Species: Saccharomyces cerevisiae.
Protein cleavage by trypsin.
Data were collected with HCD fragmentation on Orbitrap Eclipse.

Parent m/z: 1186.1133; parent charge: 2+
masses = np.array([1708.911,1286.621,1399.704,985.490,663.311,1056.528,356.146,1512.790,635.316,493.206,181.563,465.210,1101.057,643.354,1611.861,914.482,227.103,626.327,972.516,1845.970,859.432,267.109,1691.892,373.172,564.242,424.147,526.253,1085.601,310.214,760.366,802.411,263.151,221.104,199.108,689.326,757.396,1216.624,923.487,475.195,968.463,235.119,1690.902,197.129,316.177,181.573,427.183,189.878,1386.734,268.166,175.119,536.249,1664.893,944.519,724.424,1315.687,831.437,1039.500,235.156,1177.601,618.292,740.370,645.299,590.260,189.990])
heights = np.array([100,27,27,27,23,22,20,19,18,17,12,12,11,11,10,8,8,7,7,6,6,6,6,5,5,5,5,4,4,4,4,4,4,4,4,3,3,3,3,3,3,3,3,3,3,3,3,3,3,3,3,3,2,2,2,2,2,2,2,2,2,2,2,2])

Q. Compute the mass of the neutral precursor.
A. 2370.212 Da, found by subtracting 1.00728 from the m/z and multiplying the difference by 2.

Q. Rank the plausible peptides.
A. VAPEEHPVLLTEAPMNPK(ac)SNR
Confidence: confident, 99%
Close rivals: nothing close

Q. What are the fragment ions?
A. 175.119 (y1), 197.129 (int PV), 199.108 (int PE-CO), 227.103 (int PE), 235.119 (int HP), 267.109 (int EH), 268.166 (b3), 310.214 (int PVL), 356.146 (int PEE), 427.183 (int APEE), 493.206 (int PEEH), 526.253 (b5), 590.260 (int PEEHP), 626.327 (y5-NH3), 635.316 (a6), 643.354 (y5), 645.299 (b6-H2O), 663.311 (b6), 689.326 (int PEEHPV), 740.370 (y6-NH3), 757.396 (y6), 760.366 (b7), 831.437 (a8), 859.432 (b8), 914.482 (y16-H2O^2), 923.487 (y16^2), 944.519 (a9), 968.463 (y8-NH3), 972.516 (b9), 985.490 (y8), 1039.500 (y9-NH3), 1056.528 (y9), 1085.601 (b10), 1101.057 (y19^2), 1177.601 (precursor-NH3^2), 1286.621 (y11), 1315.687 (b12), 1386.734 (b13), 1399.704 (y12), 1512.790 (y13), 1611.861 (y14), 1690.902 (y15-H2O), 1691.892 (y15-NH3), 1708.911 (y15), 1845.970 (y16)

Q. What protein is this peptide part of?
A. Actin (ACT1, P60010), residues 96 to 116.

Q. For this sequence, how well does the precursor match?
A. We calculate m/z 1186.1074, so the error is +5.0 ppm.